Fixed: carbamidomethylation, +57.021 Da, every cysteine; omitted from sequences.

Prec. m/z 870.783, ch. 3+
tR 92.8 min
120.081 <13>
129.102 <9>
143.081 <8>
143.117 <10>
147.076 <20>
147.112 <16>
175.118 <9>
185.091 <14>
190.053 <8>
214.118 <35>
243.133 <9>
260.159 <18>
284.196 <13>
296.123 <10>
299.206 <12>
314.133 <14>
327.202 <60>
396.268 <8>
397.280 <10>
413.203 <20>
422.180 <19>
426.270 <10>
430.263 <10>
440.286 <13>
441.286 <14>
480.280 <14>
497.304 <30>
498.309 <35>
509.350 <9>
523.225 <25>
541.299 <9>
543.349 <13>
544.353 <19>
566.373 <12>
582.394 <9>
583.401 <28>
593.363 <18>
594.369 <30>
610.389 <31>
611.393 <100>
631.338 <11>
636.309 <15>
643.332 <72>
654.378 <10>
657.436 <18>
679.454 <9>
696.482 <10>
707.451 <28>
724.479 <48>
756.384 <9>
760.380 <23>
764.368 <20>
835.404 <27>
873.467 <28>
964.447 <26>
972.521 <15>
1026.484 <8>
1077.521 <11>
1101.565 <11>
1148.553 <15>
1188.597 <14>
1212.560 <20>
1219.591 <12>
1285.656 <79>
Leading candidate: AAALVDLAEDGEGIPSEVLEQENLK - highly likely
Explained intensity: 38%
Bonds covered: 15 of 24
Organism: Marchantia polymorpha
Neutral mass: 2609.327 Da
Fragment matches: 129.102 is y1-H2O | 143.081 is b2 | 147.112 is y1 | 214.118 is b3 | 284.196 is int. ALV | 296.123 is int. PSE-H2O | 299.206 is a4 | 314.133 is int. PSE | 327.202 is b4 | 413.203 is int. PSEV | 426.270 is b5 | 541.299 is b6 | 631.338 is y5 | 643.332 is y11(2+) | 654.378 is b7 | 760.380 is y6 | 873.467 is y7 | 972.521 is y8 | 1101.565 is y9 | 1188.597 is y10 | 1212.560 is b13 | 1285.656 is y11

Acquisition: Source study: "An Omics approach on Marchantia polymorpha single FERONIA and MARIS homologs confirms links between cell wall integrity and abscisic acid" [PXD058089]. Source organism: Marchantia polymorpha. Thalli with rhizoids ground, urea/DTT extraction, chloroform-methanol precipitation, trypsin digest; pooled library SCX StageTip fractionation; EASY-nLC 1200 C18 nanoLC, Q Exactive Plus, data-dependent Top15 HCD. The sample: run type: fraction series; material: thallus with rhizoids; pooled conditions: Tak-1, Tak-2, Mpfer-1, Mpmri-1; extract: strong cation exchange fractionation; fraction: SCX fraction 6. Peptides were generated by digestion with trypsin. Acquisition: HCD on Q Exactive Plus.